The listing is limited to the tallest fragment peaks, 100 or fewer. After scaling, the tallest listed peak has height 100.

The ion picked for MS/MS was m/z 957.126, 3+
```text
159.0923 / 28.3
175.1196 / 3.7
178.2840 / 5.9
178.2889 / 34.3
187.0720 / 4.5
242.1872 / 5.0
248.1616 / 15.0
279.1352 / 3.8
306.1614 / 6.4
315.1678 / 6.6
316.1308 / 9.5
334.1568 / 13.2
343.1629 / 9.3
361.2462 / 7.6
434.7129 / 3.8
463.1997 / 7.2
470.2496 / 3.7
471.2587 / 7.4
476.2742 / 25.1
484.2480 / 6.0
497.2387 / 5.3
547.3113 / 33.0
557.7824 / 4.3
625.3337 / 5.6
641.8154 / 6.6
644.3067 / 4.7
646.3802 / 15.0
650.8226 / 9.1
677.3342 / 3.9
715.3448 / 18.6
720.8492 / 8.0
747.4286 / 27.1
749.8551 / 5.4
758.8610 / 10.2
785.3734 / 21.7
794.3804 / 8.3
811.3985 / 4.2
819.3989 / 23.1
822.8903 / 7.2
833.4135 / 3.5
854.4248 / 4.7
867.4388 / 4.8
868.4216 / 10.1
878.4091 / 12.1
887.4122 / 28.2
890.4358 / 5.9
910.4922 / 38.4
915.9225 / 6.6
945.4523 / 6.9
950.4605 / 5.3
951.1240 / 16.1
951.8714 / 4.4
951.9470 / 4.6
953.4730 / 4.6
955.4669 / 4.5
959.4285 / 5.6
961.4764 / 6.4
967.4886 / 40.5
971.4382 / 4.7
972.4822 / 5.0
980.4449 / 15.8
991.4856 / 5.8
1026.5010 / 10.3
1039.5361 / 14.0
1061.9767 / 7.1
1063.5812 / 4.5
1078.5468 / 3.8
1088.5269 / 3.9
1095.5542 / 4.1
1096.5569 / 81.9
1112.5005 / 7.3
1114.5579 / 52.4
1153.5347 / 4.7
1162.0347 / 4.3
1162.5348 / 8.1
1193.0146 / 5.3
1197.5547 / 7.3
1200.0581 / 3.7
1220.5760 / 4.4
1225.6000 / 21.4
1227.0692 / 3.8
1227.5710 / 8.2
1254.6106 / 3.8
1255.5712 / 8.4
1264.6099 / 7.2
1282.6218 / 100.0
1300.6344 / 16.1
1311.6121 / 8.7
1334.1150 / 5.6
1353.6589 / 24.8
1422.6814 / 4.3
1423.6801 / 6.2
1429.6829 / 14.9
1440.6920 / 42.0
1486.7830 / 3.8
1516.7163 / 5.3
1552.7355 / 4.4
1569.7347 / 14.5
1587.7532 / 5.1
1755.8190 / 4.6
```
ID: AAGE(+14.02)KPENGVFWESAGEGEYTVADITK
Assignment confidence: 0.85
Modified residues: methylation on E4 | Elemental formula: C127H189N31O45 | Calculated mass: 2868.3454 Da | Explained intensity: 82% | Source protein: Chaperone protein HtpG (htpG, P0A6Z5) | Protein positions: 143-169 | Protein's organism: Escherichia coli | Order not shown by the fragments: A1-E4, P6-N8, T26-K27
Assigned peaks:
- imm(W), 159.0923
- int. GE, 187.0720
- y2, 248.1616
- int. FW-CO, 306.1614
- a4, 315.1678
- int. WE, 316.1308
- int. FW, 334.1568
- b4, 343.1629
- y3, 361.2462
- b9++, 434.7129
- int. FWE, 463.1997
- b5, 471.2587
- y4, 476.2742
- b10++, 484.2480
- int. PENGV, 497.2387
- y5, 547.3113
- b11++, 557.7824
- y12++, 641.8154
- int. PENGVF, 644.3067
- y6, 646.3802
- b12++, 650.8226
- y13++, 677.3342
- b13++, 715.3448
- y14++, 720.8492
- y7, 747.4286
- b14-H2O++, 749.8551
- b14++, 758.8610
- y15++, 785.3734
- b15++, 794.3804
- b8, 811.3985
- b16++, 822.8903
- b9, 868.4216
- y16++, 878.4091
- b17++, 887.4122
- y8, 910.4922
- b18++, 915.9225
- b10-NH3, 950.4605
- parent-H2O+++, 951.1240
- y17++, 951.9470
- b10, 967.4886
- b19-H2O++, 971.4382
- b19++, 980.4449
- y9, 1039.5361
- b20++, 1061.9767
- y10-H2O, 1078.5468
- y10, 1096.5569
- b21++, 1112.5005
- b11, 1114.5579
- b22++, 1162.0347
- b22++ iso1, 1162.5348
- b23++, 1197.5547
- y22++, 1200.0581
- y11, 1225.6000
- y12-H2O, 1264.6099
- y12, 1282.6218
- b12, 1300.6344
- b25++, 1311.6121
- y13, 1353.6589
- y14-H2O, 1422.6814
- y14-H2O iso1, 1423.6801
- b13, 1429.6829
- y14, 1440.6920
- b14, 1516.7163
- y15, 1569.7347
- b15, 1587.7532
- y16, 1755.8190

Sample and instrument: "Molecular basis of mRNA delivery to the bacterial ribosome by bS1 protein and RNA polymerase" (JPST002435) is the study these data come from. Sample: Escherichia coli. The sample: fraction: peptide SEC fraction 7. Proteins were proteolysed with trypsin. Acquisition details: instrument Orbitrap Fusion Lumos, fragmentation HCD.